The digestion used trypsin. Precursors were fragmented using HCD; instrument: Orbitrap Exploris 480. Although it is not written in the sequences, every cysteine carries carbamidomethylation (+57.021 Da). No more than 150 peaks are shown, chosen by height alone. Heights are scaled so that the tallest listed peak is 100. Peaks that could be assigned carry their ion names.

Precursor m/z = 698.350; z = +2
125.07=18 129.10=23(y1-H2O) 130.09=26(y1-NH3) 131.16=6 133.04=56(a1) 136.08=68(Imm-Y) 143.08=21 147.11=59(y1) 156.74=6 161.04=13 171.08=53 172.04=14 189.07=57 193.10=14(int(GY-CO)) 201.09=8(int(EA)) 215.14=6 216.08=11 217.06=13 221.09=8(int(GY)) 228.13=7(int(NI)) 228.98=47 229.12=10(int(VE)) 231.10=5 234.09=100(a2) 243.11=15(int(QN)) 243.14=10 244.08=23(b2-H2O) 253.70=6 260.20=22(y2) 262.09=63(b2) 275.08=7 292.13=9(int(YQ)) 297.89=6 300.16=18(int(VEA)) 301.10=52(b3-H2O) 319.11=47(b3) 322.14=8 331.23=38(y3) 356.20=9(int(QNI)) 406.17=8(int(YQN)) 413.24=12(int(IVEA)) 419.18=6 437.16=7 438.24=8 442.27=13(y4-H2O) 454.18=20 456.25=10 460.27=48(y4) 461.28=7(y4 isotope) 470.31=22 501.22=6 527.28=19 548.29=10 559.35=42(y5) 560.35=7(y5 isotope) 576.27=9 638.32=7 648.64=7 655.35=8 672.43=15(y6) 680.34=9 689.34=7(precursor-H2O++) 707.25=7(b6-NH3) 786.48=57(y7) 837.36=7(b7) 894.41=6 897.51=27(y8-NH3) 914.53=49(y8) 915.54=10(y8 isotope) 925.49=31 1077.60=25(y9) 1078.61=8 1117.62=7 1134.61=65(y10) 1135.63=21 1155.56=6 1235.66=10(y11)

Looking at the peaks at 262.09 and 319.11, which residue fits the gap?
Gap 57.02: glycine (G), residue mass 57.02.

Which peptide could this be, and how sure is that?
#1 CTGYQNIVEAIK (0.99)

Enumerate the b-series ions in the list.
b2, b3 and b7.

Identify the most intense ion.
m/z 234.09: a2, the first 2 residues (CT), charge 1+, minus CO.

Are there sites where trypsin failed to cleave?
Missed sites: 0.